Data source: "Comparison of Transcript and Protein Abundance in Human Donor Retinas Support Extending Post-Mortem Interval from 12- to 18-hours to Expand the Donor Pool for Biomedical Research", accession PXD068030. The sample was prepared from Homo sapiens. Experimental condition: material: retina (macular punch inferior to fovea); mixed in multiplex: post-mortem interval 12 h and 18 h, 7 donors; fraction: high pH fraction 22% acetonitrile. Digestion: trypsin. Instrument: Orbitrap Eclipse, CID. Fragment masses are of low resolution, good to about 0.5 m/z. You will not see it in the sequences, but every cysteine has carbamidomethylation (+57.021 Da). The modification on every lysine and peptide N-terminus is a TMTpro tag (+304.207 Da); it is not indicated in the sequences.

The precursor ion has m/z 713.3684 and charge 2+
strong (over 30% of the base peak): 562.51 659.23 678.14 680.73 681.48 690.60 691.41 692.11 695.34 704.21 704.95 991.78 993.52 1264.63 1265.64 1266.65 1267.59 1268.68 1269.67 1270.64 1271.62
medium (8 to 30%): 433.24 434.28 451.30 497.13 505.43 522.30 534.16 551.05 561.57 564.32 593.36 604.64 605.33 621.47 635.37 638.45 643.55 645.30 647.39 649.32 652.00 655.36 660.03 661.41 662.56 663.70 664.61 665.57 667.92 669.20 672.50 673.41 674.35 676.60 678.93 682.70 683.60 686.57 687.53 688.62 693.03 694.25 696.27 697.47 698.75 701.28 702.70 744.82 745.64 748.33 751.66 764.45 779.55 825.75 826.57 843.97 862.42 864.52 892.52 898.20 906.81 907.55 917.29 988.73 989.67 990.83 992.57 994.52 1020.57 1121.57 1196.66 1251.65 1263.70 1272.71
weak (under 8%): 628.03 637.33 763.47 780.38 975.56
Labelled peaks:
433.24 b1
534.16 y4
564.32 b2
647.39 y5
661.41 b3-NH3
678.14 b3
704.21 precursor-H2O^2+
748.33 y6
779.55 b4
780.38 b4 isotope
862.42 y7
892.52 b5
975.56 y8-H2O
993.52 y8
994.52 y8 isotope
1020.57 b6
1251.65 b8
Suggested sequence: QMNTLQCAR [strong, 90%]
Calculated mass: 1424.7189 Da | Mass error: +2.4 ppm | Explained intensity: 14% | Protein match: Solute carrier family 25 member 33 (SLC25A33, Q9BSK2) | Protein's organism: Homo sapiens | Precursor neutral mass: 1424.722 Da | Order not shown by the fragments: C7-A8